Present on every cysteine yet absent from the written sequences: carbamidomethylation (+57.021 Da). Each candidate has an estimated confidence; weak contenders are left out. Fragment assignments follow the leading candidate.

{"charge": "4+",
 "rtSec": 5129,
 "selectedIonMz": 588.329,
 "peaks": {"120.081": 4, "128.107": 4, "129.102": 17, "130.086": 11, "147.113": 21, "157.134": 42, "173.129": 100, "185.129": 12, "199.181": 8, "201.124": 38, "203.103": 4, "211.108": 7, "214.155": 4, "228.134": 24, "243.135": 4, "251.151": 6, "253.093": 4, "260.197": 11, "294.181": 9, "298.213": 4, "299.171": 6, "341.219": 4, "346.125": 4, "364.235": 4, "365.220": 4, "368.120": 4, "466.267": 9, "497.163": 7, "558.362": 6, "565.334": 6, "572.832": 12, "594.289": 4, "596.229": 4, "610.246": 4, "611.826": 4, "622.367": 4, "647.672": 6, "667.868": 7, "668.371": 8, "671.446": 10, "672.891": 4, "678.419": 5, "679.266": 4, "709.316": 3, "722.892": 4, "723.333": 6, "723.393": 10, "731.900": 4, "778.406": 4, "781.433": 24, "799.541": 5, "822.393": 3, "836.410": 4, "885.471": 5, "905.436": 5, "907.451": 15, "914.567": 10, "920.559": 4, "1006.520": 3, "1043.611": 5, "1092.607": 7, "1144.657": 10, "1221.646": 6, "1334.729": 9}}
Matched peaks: 147.11 y1 +K, 260.20 y2 +I, 558.36 y5 +NAL, 671.45 y6 +I, 799.54 y7 +K, 914.57 y8 +D, 1043.61 y9 +E, 1144.66 y10 +T, 572.83 y10++, 622.37 y11++ +V, 672.89 y12++ +T, 185.13 b2 +AL, 298.21 b3 +I, 778.41 b7, 907.45 b8 +E, 1006.52 b9 +V, 129.10 y1-H2O, 130.09 y1-NH3, 157.13 a2, 299.17 int(INA), 346.13 int(TED), 364.24 int(ILH), 368.12 int(HDD), 497.16 int(HDDE)
Suggested sequence: ALILHDDEVTVTEDKINALIK
Confidence: 0.99
Theoretical neutral mass: 2349.2791 Da
Share of listed intensity explained: 38%
Cleavages seen: 14 of 20
Taxon: Homo sapiens
Measured neutral mass: 2349.287 Da
Stretches of unproven order: A1-L2, L4-D7, N17-L19

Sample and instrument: The sample was obtained from Homo sapiens. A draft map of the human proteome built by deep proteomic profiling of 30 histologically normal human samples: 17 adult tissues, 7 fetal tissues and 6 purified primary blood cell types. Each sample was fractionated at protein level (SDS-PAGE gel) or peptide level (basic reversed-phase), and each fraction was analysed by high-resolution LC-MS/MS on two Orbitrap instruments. Sample details: clinical group: histologically normal; time: fetal; material: liver; extract: basic reversed-phase peptide fractionation; method: basic reversed-phase fractionation, LTQ Orbitrap Elite; fraction: 23. Precursor fragmentation: HCD.